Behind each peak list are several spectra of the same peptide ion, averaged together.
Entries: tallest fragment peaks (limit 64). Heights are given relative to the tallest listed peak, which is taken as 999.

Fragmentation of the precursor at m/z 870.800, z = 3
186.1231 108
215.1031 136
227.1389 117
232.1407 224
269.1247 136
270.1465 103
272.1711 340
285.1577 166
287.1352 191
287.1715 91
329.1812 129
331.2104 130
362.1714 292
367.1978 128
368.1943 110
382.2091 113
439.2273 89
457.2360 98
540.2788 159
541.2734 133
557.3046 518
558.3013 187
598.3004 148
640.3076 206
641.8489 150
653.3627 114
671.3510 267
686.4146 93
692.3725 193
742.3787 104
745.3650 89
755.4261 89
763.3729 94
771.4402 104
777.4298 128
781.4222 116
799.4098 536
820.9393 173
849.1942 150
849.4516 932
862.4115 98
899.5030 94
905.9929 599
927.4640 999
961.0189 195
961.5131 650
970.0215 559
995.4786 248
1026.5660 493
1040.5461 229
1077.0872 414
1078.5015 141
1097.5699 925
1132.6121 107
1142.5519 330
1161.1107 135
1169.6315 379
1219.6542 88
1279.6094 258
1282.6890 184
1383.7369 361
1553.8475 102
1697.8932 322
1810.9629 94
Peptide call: TAVGQTIQIGSGITK(cm)GLGAGANPEVGR [very strong]
Elemental formula: C110H188N34O39; Matched intensity: 38%; Bonds covered: 10 of 26; Source protein: Cell division protein FtsZ (ftsZ, P0A9A6); Protein positions: 52-78; Species: Escherichia coli; Order not shown by the fragments: T1-A2, V3-G4, T6-K15, G18-G20, A21-N22, P23-E24, G26-R27
Annotated peaks:
| m/z | ion |
|---|---|
| 232.1407 | y2 |
| 269.1247 | internal GQT-H2O |
| 270.1465 | y5-H2O 2+ |
| 285.1577 | internal VGQ |
| 287.1352 | internal GQT |
| 329.1812 | b4 |
| 331.2104 | y3 |
| 439.2273 | b5-H2O |
| 457.2360 | b5 |
| 540.2788 | b6-H2O |
| 541.2734 | b6-NH3 |
| 557.3046 | y5 |
| 558.3013 | y5 isotope |
| 653.3627 | b7-H2O |
| 742.3787 | y7 |
| 781.4222 | b8-H2O |
| 927.4640 | y10 |
| 961.5131 | b21-H2O 2+ |
| 1040.5461 | y11 |
| 1097.5699 | y12 |
| 1132.6121 | y23-H2O 2+ |
| 1161.1107 | y24-H2O 2+ |
| 1219.6542 | y25 2+ |
| 1553.8475 | b16-NH3 |

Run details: The sample derives from Escherichia coli. Fragmentation = HCD.